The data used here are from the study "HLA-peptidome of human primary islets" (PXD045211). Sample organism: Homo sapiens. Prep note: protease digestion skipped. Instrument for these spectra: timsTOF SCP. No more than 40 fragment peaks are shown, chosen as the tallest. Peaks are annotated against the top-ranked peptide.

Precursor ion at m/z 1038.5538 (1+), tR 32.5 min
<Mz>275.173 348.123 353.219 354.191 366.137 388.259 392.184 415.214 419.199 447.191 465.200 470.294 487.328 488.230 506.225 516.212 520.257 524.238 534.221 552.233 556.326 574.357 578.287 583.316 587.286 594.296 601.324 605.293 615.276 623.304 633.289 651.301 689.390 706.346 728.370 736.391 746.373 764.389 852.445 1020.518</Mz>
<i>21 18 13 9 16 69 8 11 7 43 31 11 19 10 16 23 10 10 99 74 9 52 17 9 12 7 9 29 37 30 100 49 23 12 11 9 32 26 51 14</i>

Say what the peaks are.
275.173 [y2 +QK]; 388.259 [y3 +L]; 487.328 [y4 +V]; 574.357 [y5 +S]; 689.390 [y6 +D]; 852.445 [y7 +Y]; 465.200 [b4]; 552.233 [b5 +S]; 651.301 [b6 +V]; 764.389 [b7 +L]; 470.294 [y4-NH3]; 447.191 [b4-H2O]; 534.221 [b5-H2O]; 633.289 [b6-H2O]; 746.373 [b7-H2O]; 524.238 [a5]; 623.304 [a6]; 736.391 [a7]; 348.123 [internal YDS-H2O]; 366.137 [internal YDS]

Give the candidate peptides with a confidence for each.
SVYDSVLQK
Match confidence: near certain, 99%
Other candidates: none

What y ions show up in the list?
y2, y3, y4, y5, y6 and y7.